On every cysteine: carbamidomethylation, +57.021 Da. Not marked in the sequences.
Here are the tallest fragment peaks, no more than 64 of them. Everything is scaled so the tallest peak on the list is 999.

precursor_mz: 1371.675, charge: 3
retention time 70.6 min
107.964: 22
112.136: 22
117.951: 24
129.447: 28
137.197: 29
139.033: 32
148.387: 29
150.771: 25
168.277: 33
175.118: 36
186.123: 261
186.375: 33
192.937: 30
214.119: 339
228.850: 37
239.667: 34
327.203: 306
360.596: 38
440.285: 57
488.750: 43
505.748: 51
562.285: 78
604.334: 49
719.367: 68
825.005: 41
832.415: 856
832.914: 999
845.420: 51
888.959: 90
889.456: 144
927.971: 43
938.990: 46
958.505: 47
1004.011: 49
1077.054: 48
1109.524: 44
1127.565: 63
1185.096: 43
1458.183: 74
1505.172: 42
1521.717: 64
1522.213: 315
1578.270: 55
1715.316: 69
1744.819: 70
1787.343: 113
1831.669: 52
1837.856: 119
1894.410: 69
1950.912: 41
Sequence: NVILTSGCIIGACCNLNTFEVIPENTVIYGADCLRR [0.90]
Calculated mass: 4111.9952 Da
Backbone bonds with an ion: 13 of 35
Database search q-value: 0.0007
Protein: Dynactin subunit 6 (DCTN6, O00399)
Position in protein: 116-151
Neutral mass: 4112.003 Da
Residues whose order the peaks leave open: N1-V2, T5-C8, G11-V21, P23-V27, Y29-A31, C33-R35
Marked peaks:
y1 175.118
a2 186.123
b2 214.119
b3 327.203
b4 440.285
y8++ 505.748
y9++ 562.285
y4 604.334
y5 719.367
y14++ 832.415
y14++ 13C 832.914
b8 845.420
y15++ 888.959
y15++ 13C 889.456
b9 958.505
y26++ 1521.717
y27++ 1578.270

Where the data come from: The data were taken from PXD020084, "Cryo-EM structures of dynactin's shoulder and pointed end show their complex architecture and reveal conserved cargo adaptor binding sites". Taxonomy: Homo sapiens. Recorded for this sample: run type: fraction series; material: purified dynactin complex from brain; treatment: BS3 crosslinking; dose: 1.5 mM BS3; time: 2 hours crosslinking at 4 °C; extract: peptide size exclusion crosslink enrichment; fraction: SEC fraction 9. Enzymatic digestion was performed using trypsin. What were the spectra measured on? Orbitrap Fusion Lumos.